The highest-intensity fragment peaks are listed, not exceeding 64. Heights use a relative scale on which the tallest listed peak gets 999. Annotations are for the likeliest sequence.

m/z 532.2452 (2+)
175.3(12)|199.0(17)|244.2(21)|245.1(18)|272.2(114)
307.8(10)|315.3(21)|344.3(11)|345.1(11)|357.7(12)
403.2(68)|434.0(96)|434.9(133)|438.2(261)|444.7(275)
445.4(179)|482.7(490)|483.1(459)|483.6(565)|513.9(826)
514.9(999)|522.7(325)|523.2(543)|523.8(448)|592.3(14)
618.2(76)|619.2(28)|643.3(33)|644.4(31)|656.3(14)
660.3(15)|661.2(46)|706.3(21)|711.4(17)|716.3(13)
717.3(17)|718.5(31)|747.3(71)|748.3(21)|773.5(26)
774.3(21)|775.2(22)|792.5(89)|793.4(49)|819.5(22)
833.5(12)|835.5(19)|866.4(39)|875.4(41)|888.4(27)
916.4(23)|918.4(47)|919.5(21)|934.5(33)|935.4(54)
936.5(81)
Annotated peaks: 272.2 (y2) | 403.2 (y3) | 618.2 (y5) | 747.3 (y6) | 875.4 (y7) | 438.2 (y7²⁺) | 661.2 (b6) | 792.5 (b7) | 643.3 (b6-H2O) | 775.2 (b7-NH3) | 523.2 (precursor-H2O²⁺) | 619.2 (y5 13C) | 748.3 (y6 13C) | 793.4 (b7 13C)
Best match: STQESQMPR
Reliability: 98%
Could also be: none
Modified residues: none
Elemental formula: C41H70N14O17S
Calculated monoisotopic mass: 1062.4764 Da
Intensity explained: 21%
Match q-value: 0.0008
Observed mass: 1062.476 Da

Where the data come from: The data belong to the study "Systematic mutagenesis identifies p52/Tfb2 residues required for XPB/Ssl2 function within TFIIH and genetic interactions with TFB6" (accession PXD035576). Taxonomy: Saccharomyces cerevisiae. The sample: material: Rad3-protein A immunoprecipitate (TFIIH) from whole-cell extract; medium: CSM minus leucine; extract: IgG pull-down, TEV elution, trypsin digest. Digestion enzyme: trypsin. Measurements were performed with Orbitrap Eclipse as the instrument. Fragment m/z values are accurate only to about 0.5.